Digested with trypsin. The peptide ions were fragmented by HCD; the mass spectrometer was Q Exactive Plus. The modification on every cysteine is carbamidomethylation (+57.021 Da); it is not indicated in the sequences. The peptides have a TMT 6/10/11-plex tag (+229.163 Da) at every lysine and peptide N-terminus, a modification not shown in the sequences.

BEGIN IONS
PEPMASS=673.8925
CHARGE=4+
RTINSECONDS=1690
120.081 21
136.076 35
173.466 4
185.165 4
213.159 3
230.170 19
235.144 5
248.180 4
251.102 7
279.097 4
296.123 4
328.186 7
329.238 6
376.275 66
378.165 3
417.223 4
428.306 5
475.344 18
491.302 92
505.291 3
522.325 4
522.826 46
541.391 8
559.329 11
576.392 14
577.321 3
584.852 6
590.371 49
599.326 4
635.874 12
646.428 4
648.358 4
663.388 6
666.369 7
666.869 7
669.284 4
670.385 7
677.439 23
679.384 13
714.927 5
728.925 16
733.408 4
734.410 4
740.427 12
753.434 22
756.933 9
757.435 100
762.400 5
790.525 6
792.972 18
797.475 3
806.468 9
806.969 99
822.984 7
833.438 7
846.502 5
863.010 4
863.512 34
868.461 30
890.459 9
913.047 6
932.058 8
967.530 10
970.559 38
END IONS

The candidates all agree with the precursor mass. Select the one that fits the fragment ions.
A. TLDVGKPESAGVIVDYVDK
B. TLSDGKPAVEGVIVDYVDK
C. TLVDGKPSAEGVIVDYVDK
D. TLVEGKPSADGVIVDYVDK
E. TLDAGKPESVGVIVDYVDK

Best fit: E
Matched b and y ions: 14 for A, 12 for B, 13 for C, 12 for D and 16 for E.

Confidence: good
Assignments:
m/z 376.275: y1 +K
m/z 491.302: y2 +D
m/z 590.371: y3 +V
m/z 753.434: y4 +Y
m/z 868.461: y5 +D
m/z 967.530: y6 +V
m/z 559.329: b3 +TLD
m/z 522.826: b6^2 +AGK
m/z 635.874: b8^2 +PE
m/z 679.384: b9^2 +S
m/z 728.925: b10^2 +V
m/z 757.435: b11^2 +G
m/z 806.969: b12^2 +V
m/z 863.512: b13^2 +I
m/z 913.047: b14^2 +V
m/z 970.559: b15^2 +D
m/z 670.385: b9-18^2
m/z 185.165: internal-VI-28
m/z 213.159: internal-VI
m/z 251.102: internal-DY-28
m/z 279.097: internal-DY
m/z 328.186: internal-IVD
m/z 378.165: internal-VDY
m/z 136.076: immonium Y
m/z 230.170: intact tag